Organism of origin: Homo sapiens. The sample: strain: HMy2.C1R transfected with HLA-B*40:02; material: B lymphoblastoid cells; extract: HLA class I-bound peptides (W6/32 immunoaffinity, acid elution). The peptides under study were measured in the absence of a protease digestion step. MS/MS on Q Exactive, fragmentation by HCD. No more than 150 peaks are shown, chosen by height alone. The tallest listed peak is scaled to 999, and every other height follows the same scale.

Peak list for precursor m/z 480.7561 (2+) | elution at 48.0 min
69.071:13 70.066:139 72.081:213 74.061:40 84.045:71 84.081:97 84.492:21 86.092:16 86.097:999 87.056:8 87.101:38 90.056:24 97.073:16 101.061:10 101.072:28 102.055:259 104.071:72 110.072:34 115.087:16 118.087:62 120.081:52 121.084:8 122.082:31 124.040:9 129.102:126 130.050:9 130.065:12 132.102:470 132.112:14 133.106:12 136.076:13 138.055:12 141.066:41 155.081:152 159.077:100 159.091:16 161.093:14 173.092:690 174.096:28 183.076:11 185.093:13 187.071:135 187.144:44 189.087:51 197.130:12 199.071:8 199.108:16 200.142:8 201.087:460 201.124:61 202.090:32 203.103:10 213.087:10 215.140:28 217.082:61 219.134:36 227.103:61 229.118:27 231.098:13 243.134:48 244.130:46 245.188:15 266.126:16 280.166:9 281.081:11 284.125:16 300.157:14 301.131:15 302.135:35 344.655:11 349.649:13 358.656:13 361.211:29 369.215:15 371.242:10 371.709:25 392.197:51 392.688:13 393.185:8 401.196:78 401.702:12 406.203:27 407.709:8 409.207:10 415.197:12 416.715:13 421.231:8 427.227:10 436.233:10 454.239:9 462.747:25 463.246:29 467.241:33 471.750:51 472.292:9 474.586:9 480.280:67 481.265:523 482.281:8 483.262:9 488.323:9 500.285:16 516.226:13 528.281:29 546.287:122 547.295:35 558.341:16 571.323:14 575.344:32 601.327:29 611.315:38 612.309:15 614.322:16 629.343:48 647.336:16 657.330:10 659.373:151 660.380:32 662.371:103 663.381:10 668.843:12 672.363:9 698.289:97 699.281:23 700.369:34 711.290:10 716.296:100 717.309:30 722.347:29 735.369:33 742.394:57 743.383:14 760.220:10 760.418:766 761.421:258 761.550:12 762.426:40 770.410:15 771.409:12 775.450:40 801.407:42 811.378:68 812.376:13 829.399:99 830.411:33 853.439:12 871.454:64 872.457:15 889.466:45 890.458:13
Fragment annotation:
132.102  y1
546.287  y4
659.373  y5
760.418  y6
889.466  y7
201.087  b2
302.135  b3
571.323  b5
700.369  b6
829.399  b7
243.134  y2-H2O
528.281  y4-H2O
743.383  y6-NH3
371.709  y6-H2O++
871.454  y7-H2O
436.233  y7-H2O++
183.076  b2-H2O
284.125  b3-H2O
406.203  b7-H2O++
173.092  a2
801.407  a7
471.750  precursor-H2O++
187.144  int. TI-CO
197.130  int. TI-H2O
203.103  int. ET-CO
213.087  int. ET-H2O
215.140  int. TI
231.098  int. ET
371.242  int. TIR
500.285  int. ETIR
74.061  immonium T
84.045  immonium E-H2O
86.097  immonium L/I
102.055  immonium E
87.101  immonium L/I iso1
133.106  y1 iso1
174.096  a2 iso1
202.090  b2 iso1
547.295  y4 iso1
660.380  y5 iso1
761.421  y6 iso1
762.426  y6 iso2
872.457  y7-H2O iso1
Candidates, best first:
1. AETIREEI (prob. 50%)
2. AETIREEL (prob. 50%)
Probably mixed in: GEISTIDKV [z=2] - y1 118.087, b2 187.071, b3 300.157, y3 361.211, y5 575.344, y6 662.371